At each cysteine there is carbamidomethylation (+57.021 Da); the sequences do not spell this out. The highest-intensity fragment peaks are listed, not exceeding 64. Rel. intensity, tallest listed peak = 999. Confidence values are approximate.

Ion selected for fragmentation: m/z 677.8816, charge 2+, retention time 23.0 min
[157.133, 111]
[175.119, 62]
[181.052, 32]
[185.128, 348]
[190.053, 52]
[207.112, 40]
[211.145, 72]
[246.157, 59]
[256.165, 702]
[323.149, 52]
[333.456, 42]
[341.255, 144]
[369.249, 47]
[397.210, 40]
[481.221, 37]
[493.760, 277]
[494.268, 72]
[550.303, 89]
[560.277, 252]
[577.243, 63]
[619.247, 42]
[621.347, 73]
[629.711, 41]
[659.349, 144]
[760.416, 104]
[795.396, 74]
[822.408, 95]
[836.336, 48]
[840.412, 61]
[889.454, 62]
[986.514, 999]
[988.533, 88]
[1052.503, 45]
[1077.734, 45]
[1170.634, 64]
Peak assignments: 760.416: y7; 889.454: y8; 986.514: y9; 493.760: y9^2+; 550.303: y10^2+; 1170.634: y11; 185.128: b2; 256.165: b3; 369.249: b4; 157.133: a2; 341.255: a4; 211.145: internal LP; 397.210: internal LPEG
Rank 1: LAALPEGLKDAEK - high
Precursor error: -1.3 ppm; Matched intensity: 67%; Residues the ladder does not order: L1-A2, G7-K13

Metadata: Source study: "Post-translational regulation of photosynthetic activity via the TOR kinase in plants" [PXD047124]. Sample from Nicotiana benthamiana. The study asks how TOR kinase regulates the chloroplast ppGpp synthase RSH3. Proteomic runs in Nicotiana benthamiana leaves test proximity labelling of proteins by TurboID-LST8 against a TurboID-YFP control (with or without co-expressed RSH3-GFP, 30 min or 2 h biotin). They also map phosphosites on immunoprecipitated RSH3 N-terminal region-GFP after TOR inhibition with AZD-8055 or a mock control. Recorded for this sample: material: leaf; treatment: biotin labelling; extract: streptavidin enrichment of biotinylated proteins. Enzymatic digestion was performed using trypsin. The fragmentation method was HCD, and the measurements were made on Q Exactive.